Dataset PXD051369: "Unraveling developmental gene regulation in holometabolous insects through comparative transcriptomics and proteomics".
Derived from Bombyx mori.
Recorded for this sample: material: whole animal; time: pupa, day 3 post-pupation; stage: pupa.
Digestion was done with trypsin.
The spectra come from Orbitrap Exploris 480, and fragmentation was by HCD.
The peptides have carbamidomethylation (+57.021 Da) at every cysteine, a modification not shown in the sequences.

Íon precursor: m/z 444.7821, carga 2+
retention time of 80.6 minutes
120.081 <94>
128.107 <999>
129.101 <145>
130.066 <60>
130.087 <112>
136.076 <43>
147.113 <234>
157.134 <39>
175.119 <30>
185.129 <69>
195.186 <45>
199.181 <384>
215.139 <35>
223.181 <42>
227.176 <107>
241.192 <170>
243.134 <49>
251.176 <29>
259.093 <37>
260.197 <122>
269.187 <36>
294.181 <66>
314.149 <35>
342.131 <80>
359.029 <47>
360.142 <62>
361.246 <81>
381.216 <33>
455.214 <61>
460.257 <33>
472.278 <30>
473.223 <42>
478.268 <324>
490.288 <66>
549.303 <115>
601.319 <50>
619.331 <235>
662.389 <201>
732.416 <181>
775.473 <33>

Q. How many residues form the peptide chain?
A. Peptide length = 8 residues.

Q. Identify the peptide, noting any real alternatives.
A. LIIAPSFK, 99%

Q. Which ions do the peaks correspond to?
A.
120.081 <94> imm(F)
128.107 <999> ?
129.101 <145> y(1)-H2O
130.066 <60> ?
130.087 <112> y(1)-NH3
136.076 <43> ?
147.113 <234> y(1)
157.134 <39> ?
175.119 <30> ?
185.129 <69> ?
195.186 <45> ?
199.181 <384> a(2)
215.139 <35> ?
223.181 <42> ?
227.176 <107> b(2)
241.192 <170> ?
243.134 <49> ?
251.176 <29> ?
259.093 <37> ?
260.197 <122> ?
269.187 <36> ?
294.181 <66> y(2)
314.149 <35> ?
342.131 <80> ?
359.029 <47> ?
360.142 <62> ?
361.246 <81> ?
381.216 <33> y(3)
455.214 <61> ?
460.257 <33> y(4)-H2O
472.278 <30> ?
473.223 <42> ?
478.268 <324> y(4)
490.288 <66> ?
549.303 <115> y(5)
601.319 <50> ?
619.331 <235> ?
662.389 <201> y(6)
732.416 <181> ?
775.473 <33> y(7)

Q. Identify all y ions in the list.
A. y1, y2, y3, y4, y5, y6 and y7.

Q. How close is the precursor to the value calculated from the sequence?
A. We calculate m/z 444.7813, so the error is +1.8 ppm.

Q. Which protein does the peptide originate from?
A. Sulfhydryl oxidase (A0A8R2R4L4), residues 163 to 170; it is shared, with other genes numbering 2.

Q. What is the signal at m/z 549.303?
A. Peak m/z 549.303 -> y(5): the last 5 residues (APSFK), charge 1+.